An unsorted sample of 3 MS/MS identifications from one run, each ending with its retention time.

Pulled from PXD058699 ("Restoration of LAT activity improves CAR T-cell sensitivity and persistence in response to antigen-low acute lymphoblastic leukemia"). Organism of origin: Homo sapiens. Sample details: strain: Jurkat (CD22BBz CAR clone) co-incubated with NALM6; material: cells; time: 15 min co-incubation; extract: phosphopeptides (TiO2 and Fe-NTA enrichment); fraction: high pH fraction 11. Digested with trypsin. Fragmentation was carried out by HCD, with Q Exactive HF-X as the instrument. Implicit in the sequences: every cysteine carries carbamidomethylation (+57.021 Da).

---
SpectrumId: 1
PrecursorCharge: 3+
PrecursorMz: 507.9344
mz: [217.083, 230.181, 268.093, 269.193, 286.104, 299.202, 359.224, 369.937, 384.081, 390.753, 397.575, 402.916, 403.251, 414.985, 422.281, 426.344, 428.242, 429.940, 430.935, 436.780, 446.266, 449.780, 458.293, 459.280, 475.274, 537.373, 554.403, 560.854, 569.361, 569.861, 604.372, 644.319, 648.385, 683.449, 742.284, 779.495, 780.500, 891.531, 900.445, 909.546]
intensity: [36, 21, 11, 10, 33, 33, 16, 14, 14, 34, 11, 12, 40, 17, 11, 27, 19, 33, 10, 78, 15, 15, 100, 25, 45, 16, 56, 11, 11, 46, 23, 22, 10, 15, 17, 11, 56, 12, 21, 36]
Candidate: SES(+79.97)PK(+4.03)EPEQLR(+6.02)K(+4.03) [0.99]
Assignments:
m/z 426.344: y3 +LR(+6.02)K(+4.03)
m/z 554.403: y4 +Q
m/z 683.449: y5 +E
m/z 780.500: y6 +P
m/z 390.753: y6++
m/z 909.546: y7 +E
m/z 569.861: y9++ +PK(+4.03)
m/z 217.083: b2 +SE
m/z 384.081: b3 +S(+79.97)
m/z 537.373: y4-NH3
m/z 269.193: y4-NH3++
m/z 891.531: y7-H2O
m/z 446.266: y7-H2O++
m/z 560.854: y9-H2O++
m/z 604.372: y10-H3PO4++
m/z 286.104: b3-H3PO4
m/z 644.319: b6-H3PO4
m/z 475.274: precursor-H3PO4+++
m/z 230.181: internal-PK(+4.03)
m/z 359.224: internal-PK(+4.03)E
tR = 31.1 min

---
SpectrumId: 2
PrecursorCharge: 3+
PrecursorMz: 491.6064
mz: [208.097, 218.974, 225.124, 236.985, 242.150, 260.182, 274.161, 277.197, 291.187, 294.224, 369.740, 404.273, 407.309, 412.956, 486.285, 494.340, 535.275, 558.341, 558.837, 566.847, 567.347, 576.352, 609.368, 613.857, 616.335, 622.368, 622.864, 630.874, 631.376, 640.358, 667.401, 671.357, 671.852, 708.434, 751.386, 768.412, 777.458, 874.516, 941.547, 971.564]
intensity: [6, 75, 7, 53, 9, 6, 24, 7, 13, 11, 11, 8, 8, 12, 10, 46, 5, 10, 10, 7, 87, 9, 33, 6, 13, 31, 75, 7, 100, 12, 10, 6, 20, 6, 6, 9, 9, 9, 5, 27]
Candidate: LQR(+6.02)PPS(+79.97)VDSIIR(+6.02) [0.99]
Assignments:
m/z 294.224: y2 +IR(+6.02)
m/z 407.309: y3 +I
m/z 494.340: y4 +S
m/z 609.368: y5 +D
m/z 708.434: y6 +V
m/z 535.275: y9++ +PPS(+79.97)
m/z 616.335: y10++ +R(+6.02)
m/z 242.150: b2 +LQ
m/z 404.273: b3 +R(+6.02)
m/z 277.197: y2-NH3
m/z 777.458: y7-H3PO4
m/z 874.516: y8-H3PO4
m/z 971.564: y9-H3PO4
m/z 486.285: y9-H3PO4++
m/z 567.347: y10-H3PO4++
m/z 631.376: y11-H3PO4++
m/z 671.357: y11-H2O++
m/z 671.852: y11-NH3++
m/z 225.124: b2-NH3
m/z 667.401: b6-H3PO4
m/z 260.182: internal-R(+6.02)P
m/z 291.187: internal-QR(+6.02)
tR = 71.9 min

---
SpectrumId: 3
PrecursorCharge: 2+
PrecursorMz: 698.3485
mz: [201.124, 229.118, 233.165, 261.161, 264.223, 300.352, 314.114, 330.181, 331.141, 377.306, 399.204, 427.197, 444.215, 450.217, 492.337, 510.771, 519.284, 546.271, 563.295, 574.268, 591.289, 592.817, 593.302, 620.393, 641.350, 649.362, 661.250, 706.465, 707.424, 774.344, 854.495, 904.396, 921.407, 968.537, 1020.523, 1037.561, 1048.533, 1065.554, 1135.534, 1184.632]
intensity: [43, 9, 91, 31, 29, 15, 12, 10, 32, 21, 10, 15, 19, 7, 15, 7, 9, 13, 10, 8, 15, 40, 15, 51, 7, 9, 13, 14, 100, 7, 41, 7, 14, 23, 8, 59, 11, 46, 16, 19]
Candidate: LFS(+79.97)NFSGADLLK(+4.03) [0.99]
Assignments:
m/z 264.223: y2 +LK(+4.03)
m/z 377.306: y3 +L
m/z 492.337: y4 +D
m/z 620.393: y6 +GA
m/z 707.424: y7 +S
m/z 854.495: y8 +F
m/z 968.537: y9 +N
m/z 1135.534: y10 +S(+79.97)
m/z 261.161: b2 +LF
m/z 1037.561: y10-H3PO4
m/z 519.284: y10-H3PO4++
m/z 1184.632: y11-H3PO4
m/z 592.817: y11-H3PO4++
m/z 330.181: b3-H3PO4
m/z 591.289: b5-H3PO4
m/z 921.407: b9-H3PO4
m/z 233.165: a2
m/z 649.362: precursor-H3PO4++
m/z 201.124: internal-DL-CO
m/z 229.118: internal-DL
tR = 120.4 min